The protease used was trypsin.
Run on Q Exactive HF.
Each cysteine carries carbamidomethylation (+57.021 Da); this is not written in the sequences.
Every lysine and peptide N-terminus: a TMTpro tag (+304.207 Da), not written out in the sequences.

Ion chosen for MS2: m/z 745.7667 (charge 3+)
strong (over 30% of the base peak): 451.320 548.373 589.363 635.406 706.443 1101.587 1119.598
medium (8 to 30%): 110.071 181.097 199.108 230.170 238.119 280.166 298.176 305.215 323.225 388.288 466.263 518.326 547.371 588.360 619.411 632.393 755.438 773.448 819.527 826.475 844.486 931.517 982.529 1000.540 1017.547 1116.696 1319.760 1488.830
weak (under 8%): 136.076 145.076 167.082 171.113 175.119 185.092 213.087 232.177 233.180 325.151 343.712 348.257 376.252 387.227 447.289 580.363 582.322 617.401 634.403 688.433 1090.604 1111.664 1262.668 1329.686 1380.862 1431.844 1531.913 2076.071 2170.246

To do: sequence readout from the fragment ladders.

The precursor has m/z 745.7667 and charge 3+, which gives a neutral mass of 2234.278 Da.

The y series goes from the C-terminus, and its starting value is water plus a proton (19.018):
y1 451.320: +432.302 = K(+304.21)
y2 548.373: +97.053 = P
y3 635.406: +87.033 = S
y4 706.443: +71.037 = A
y5 819.527: +113.084 = L/I
y? 1116.696: +297.169 = unidentified residues
Interval from the last y ion to the full peptide (MH+): 1118.59 = unidentified residues

Stepping through the b ions from the N-terminus, beginning from a proton (1.007):
b1 376.252: +375.245 = A with the terminal +304.21
b2 447.289: +71.037 = A
b3 518.326: +71.037 = A
b4 589.363: +71.037 = A
b6 773.448: +184.085 = perhaps P + S (order unknown)
b7 844.486: +71.038 = A
b8 931.517: +87.031 = S
b10 1119.598: +188.081 = perhaps G + M, or S + T (order unknown)

Partial sequence: AAAA(184.085 Da)AS(188.081 Da)(297.169 Da)LASPK. L is written for L/I.

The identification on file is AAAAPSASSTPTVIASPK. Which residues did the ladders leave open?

184.085 Da is PS, whose residues add up to 184.085.
188.081 Da is ST, whose residues add up to 188.080.
297.169 Da is PTV, whose residues add up to 297.169.
Whole peptide: calculated 2234.277 Da, measured 2234.278.

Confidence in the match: 99%
Identified fragments:
451.32	y_1
548.37	y_2
635.41	y_3
706.44	y_4
819.53	y_5
1116.70	y_8
376.25	b_1
447.29	b_2
518.33	b_3
589.36	b_4
773.45	b_6
844.49	b_7
931.52	b_8
1119.60	b_10
617.40	y_3-H2O
688.43	y_4-H2O
755.44	b_6-H2O
826.48	b_7-H2O
1000.54	b_9-H2O
1101.59	b_10-H2O
348.26	a_1
167.08	int PS-H2O
171.11	int TP-CO
181.10	int TP-H2O
185.09	int PS
199.11	int TP
280.17	int PTV-H2O
298.18	int PTV
305.22	cleaved tag